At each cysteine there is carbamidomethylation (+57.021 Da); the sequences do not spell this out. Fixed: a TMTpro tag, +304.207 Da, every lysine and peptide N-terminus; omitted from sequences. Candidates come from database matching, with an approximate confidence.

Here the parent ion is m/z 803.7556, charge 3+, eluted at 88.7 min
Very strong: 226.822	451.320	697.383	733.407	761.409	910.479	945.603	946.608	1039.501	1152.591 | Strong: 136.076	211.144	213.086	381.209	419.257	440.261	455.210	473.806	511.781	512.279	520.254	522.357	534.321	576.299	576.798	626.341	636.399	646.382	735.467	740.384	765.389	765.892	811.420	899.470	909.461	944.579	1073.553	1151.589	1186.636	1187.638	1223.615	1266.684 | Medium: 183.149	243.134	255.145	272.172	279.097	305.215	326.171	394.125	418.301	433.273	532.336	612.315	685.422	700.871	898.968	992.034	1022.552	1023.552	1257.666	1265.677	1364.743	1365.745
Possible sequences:
1. NLNDYDLALYVANWPAPR, low
2. NLNDYDLAIYVANWPAPR, low
Leucine and isoleucine cannot be told apart here.
Assigned peaks under the best match: 136.076 immonium Y, 255.145 y2-17, 272.172 y2, 305.215 whole tag, 394.125 internal DYD, 419.257 b1, 440.261 y4, 532.336 b2, 626.341 y5, 646.382 b3, 740.384 y6, 761.409 b4, 811.420 y7, 1039.501 b6, 1073.553 y9, 1152.591 b7, 1186.636 y10, 1187.638 y10 13C, 1223.615 b8, 1257.666 y11
Likely co-fragmented peptide: QTYPDLEIVVPLVNAK [z=3] - 451.320 y1, 522.357 y2, 534.321 b2, 636.399 y3, 697.383 b3, 735.467 y4, 909.461 b5, 945.603 y6, 1022.552 b6, 1151.589 b7

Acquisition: The proteins were cleaved with trypsin. Run on Orbitrap Fusion Lumos.